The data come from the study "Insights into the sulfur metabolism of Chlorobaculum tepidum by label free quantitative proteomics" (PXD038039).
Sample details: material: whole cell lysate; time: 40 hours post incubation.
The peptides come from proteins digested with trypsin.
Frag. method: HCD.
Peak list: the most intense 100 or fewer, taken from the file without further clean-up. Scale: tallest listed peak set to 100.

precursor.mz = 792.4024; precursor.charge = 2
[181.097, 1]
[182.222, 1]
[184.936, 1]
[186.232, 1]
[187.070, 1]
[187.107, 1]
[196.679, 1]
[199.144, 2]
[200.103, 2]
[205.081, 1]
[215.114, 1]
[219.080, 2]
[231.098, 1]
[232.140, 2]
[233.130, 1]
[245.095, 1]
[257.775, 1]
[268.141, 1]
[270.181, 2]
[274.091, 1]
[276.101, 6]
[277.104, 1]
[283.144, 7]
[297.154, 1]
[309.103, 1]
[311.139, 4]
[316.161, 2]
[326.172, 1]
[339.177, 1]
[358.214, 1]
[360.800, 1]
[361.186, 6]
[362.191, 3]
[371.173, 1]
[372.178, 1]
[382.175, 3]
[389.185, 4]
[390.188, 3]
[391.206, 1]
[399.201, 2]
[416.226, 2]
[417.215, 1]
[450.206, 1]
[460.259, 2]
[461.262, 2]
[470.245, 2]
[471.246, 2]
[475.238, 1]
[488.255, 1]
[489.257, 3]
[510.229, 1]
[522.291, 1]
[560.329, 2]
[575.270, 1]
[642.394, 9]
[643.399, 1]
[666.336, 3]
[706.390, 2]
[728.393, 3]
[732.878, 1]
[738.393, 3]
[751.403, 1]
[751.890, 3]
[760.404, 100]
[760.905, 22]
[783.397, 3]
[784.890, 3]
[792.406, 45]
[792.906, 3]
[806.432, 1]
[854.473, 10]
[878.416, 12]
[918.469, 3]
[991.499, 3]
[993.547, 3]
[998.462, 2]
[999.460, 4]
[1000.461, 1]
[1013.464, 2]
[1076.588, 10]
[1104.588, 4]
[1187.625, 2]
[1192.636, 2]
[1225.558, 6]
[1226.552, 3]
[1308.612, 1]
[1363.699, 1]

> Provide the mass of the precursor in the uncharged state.
With 1.00728 as the proton mass, (m/z − 1.00728) × 2 = 1582.790 Da.

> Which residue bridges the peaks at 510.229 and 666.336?
Observed 156.107, residue mass 156.101, matched to arginine (R).

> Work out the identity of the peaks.
y2 +GR at 232.140 | y6 at 706.390 | y8 +PD at 918.469 | b2 +FY at 311.139 | b3 +A at 382.175 | b4 +Q at 510.229 | b5 +R at 666.336 | b7 +PD at 878.416 | b8 +L at 991.499 | b9 +I at 1104.588 | y2-NH3 at 215.114 | y3-NH3 at 316.161 | y4-CH4SO at 416.226 | y6-CH4SO at 642.394 | y8-CH4SO at 854.473 | b10-CH4SO at 1187.625 | a2 at 283.144 | a9 at 1076.588 | precursor-CH4SO²⁺ at 760.404 | precursor-H2O²⁺ at 783.397 | precursor²⁺ at 792.406 | y6-CH4SO iso1 at 643.399 | precursor-CH4SO²⁺ iso1 at 760.905 | precursor²⁺ iso1 at 792.906

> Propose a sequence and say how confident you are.
FYAQRPDLIM(ox)TGR
Confidence in the match: secure, 99%
Competing matches: none close

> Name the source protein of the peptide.
Glutamine synthetase (glnA, Q8KCK4), residues 212 to 224.

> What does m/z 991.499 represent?
The peak at m/z 991.499 is b8: the first 8 residues (FYAQRPDL), charge 1+.